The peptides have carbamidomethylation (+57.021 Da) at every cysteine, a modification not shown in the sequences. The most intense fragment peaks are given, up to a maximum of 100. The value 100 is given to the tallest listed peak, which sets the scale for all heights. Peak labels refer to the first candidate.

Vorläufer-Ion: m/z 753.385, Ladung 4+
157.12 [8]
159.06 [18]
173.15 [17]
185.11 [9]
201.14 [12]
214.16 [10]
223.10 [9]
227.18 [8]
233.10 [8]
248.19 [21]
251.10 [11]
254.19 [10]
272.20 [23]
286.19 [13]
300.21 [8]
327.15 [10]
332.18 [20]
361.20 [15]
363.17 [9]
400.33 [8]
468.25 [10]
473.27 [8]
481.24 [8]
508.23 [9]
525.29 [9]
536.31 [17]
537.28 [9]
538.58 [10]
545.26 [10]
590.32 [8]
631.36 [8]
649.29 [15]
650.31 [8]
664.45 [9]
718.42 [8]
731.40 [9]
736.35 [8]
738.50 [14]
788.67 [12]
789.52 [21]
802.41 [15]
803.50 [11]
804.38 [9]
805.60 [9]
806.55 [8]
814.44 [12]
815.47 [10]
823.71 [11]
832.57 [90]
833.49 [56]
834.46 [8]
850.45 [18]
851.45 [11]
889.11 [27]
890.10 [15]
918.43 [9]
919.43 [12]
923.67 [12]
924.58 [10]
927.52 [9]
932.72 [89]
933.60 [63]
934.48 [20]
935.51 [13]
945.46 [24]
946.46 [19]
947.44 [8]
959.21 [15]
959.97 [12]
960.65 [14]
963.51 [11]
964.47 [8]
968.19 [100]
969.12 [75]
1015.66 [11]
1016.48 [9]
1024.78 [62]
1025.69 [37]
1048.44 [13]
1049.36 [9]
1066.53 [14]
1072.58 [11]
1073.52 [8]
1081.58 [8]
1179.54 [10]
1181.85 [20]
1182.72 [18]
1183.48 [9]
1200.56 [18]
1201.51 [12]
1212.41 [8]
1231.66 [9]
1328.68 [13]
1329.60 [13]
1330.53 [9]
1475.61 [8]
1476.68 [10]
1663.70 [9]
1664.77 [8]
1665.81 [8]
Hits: no confident match
Neutral mass: 3009.511 Da

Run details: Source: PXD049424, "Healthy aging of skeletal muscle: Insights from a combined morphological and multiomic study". Sample origin: Homo sapiens. Cryosections lysed in SDS buffer with sonication, reduced (TCEP), alkylated (IAA), S-Trap trypsin digestion; nano-LC C18 120 min gradient, DIA acquisition on Orbitrap with iRT standards; MaxQuant library-based LFQ. Sample details: material: skeletal muscle biopsy; clinical group: healthy (no neuromuscular disorder); extract: whole tissue protein lysate, tryptic digest. Peptides were generated by digestion with trypsin. The spectra come from Orbitrap Fusion Lumos, and fragmentation was by HCD. The fragment scans are low resolution (about ±0.5 m/z).